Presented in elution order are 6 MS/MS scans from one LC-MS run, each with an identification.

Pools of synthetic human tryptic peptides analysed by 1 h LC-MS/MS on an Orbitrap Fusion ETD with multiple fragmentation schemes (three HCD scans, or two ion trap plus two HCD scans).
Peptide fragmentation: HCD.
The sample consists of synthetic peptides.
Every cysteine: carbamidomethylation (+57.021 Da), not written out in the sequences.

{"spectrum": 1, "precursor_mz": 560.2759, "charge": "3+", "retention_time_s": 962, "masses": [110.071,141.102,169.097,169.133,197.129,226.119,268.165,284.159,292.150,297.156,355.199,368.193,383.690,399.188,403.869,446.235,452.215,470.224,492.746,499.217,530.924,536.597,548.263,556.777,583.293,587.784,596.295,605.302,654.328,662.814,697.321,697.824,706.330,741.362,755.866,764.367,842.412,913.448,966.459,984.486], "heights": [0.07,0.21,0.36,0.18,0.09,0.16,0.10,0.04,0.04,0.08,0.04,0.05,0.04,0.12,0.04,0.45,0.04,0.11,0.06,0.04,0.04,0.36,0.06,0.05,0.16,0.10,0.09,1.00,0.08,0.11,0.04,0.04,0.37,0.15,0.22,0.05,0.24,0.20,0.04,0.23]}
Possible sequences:
#1 APVSDPQAATSAHPSSR, firm, 99%
Precursor mass error: -0.7 ppm
Cleavages seen: 13 of 16
Observed mass: 1677.806 Da
Ions assigned:
mz,ion
446.235,y4
583.293,y5
292.150,y5++
654.328,y6
741.362,y7
842.412,y8
913.448,y9
984.486,y10
492.746,y10++
556.777,y11++
605.302,y12++
662.814,y13++
706.330,y14++
755.866,y15++
536.597,y16+++
169.097,b2
268.165,b3
355.199,b4
470.224,b5
548.263,y11-NH3++
596.295,y12-H2O++
697.321,y14-H2O++
697.824,y14-NH3++
452.215,b5-H2O
141.102,a2
169.133,int PV-CO
197.129,int PV
226.119,int PQ
284.159,int PVS
297.156,int PQA
368.193,int PQAA
399.188,int PVSD
110.071,imm(H)

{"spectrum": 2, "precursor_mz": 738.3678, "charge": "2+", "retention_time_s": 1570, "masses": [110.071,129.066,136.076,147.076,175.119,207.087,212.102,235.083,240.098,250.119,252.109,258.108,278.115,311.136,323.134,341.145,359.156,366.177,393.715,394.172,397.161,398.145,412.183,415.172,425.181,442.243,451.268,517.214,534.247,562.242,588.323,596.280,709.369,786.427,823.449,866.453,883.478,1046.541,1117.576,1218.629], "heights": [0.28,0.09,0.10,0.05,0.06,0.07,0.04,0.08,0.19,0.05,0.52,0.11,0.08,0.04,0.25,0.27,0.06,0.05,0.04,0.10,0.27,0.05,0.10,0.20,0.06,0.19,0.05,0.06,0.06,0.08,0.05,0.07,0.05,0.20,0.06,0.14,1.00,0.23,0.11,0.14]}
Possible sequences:
#1 EQTAYPPTHYIR, firm, 99%
Precursor mass error: +0.4 ppm
Cleavages seen: 8 of 11
Observed mass: 1474.721 Da
Ions assigned:
mz,ion
175.119,y1
451.268,y3
588.323,y4
786.427,y6
393.715,y6++
883.478,y7
442.243,y7++
1046.541,y8
1117.576,y9
1218.629,y10
258.108,b2
359.156,b3
866.453,y7-NH3
240.098,b2-H2O
341.145,b3-H2O
412.183,b4-H2O
596.280,int PPTHY
709.369,int PPTHYI
110.071,imm(H)
136.076,imm(Y)

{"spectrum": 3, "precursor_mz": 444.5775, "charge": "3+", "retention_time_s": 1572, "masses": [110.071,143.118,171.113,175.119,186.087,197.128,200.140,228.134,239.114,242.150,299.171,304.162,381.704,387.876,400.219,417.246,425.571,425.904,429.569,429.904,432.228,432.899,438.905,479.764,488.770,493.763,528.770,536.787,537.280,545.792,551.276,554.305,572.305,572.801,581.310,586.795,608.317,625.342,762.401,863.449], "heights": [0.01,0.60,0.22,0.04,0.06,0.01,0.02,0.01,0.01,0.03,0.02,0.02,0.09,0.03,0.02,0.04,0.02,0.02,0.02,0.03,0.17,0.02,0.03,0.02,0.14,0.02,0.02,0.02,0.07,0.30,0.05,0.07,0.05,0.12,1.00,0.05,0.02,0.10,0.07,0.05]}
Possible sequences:
#1 GLANLTHAHLER, firm, 99%
Precursor mass error: +0.1 ppm
Cleavages seen: 11 of 11
Observed mass: 1330.711 Da
Ions assigned:
mz,ion
175.119,y1
304.162,y2
417.246,y3
554.305,y4
625.342,y5
762.401,y6
381.704,y6++
863.449,y7
432.228,y7++
488.770,y8++
545.792,y9++
581.310,y10++
387.876,y10+++
425.571,y11+++
171.113,b2
242.150,b3
400.219,y3-NH3
537.280,y4-NH3
608.317,y5-NH3
479.764,y8-H2O++
536.787,y9-H2O++
572.305,y10-H2O++
572.801,y10-NH3++
143.118,a2
438.905,precursor-NH3+++
186.087,int AN
200.140,int NL-CO
228.134,int NL
239.114,int TH
299.171,int LAN
110.071,imm(H)
425.904,y11+++ isotope

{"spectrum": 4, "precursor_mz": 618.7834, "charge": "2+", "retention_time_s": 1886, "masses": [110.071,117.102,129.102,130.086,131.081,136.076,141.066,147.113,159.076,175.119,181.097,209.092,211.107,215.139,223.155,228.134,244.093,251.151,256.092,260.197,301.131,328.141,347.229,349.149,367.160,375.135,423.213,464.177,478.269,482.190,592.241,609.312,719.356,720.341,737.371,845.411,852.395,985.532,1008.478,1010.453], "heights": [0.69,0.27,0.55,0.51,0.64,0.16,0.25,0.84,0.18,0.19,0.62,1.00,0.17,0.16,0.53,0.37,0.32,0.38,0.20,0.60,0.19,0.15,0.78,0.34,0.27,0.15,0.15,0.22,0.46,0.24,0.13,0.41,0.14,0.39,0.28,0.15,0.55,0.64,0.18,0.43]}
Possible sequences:
#1 EPGTDQMMSLK, firm, 99%
Precursor mass error: -0.3 ppm
Cleavages seen: 7 of 10
Observed mass: 1235.552 Da
Ions assigned:
mz,ion
147.113,y1
260.197,y2
347.229,y3
478.269,y4
609.312,y5
737.371,y6
852.395,y7
129.102,y1-H2O
130.086,y1-NH3
719.356,y6-H2O
720.341,y6-NH3
209.092,b2-H2O
367.160,b4-H2O
482.190,b5-H2O
131.081,int GT-CO
141.066,int GT-H2O
159.076,int GT
244.093,int DQ
375.135,int DQM

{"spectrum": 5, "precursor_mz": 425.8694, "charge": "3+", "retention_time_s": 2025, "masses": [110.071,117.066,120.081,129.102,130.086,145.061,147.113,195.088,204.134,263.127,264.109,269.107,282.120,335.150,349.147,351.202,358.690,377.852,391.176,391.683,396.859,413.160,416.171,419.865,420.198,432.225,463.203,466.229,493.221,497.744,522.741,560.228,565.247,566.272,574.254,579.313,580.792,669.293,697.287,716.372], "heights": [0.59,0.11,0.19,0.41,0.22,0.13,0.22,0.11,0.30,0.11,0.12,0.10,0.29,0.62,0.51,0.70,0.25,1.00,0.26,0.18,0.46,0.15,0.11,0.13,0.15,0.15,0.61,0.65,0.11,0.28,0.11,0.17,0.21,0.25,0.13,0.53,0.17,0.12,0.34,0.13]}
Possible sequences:
#1 SGHMFHIDFGK, firm, 99%
Precursor mass error: -0.2 ppm
Cleavages seen: 10 of 10
Observed mass: 1274.586 Da
Ions assigned:
mz,ion
147.113,y1
204.134,y2
351.202,y3
466.229,y4
579.313,y5
716.372,y6
358.690,y6++
432.225,y7++
497.744,y8++
566.272,y9++
377.852,y9+++
396.859,y10+++
145.061,b2
282.120,b3
413.160,b4
560.228,b5
697.287,b6
349.147,b6++
463.203,b8++
565.247,b10++
129.102,y1-H2O
130.086,y1-NH3
264.109,b3-H2O
117.066,a2
669.293,a6
419.865,precursor-H2O+++
420.198,precursor-NH3+++
195.088,int GH
269.107,int HM
110.071,imm(H)
120.081,imm(F)

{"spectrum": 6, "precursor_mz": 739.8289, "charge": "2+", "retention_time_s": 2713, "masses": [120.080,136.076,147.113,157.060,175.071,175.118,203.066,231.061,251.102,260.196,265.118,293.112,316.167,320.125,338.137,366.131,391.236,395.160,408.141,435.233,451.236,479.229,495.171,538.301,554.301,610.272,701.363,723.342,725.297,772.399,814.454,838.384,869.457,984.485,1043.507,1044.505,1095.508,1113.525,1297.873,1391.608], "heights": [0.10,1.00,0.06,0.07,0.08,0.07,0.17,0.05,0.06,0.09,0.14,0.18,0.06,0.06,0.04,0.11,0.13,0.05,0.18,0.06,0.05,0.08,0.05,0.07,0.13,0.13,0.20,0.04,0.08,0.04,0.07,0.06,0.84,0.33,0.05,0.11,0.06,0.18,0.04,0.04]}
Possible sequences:
#1 SDYEDPAFYMLK, firm, 99%
Precursor mass error: -0.2 ppm
Cleavages seen: 11 of 11
Observed mass: 1477.643 Da
Ions assigned:
mz,ion
147.113,y1
260.196,y2
391.236,y3
554.301,y4
701.363,y5
772.399,y6
869.457,y7
435.233,y7++
984.485,y8
1113.525,y9
1391.608,y11
203.066,b2
366.131,b3
495.171,b4
1095.508,y9-H2O
175.071,a2
338.137,a3
265.118,int YE-CO
293.112,int YE
316.167,int PAF
408.141,int DYE
479.229,int PAFY
610.272,int PAFYM
120.080,imm(F)
136.076,imm(Y)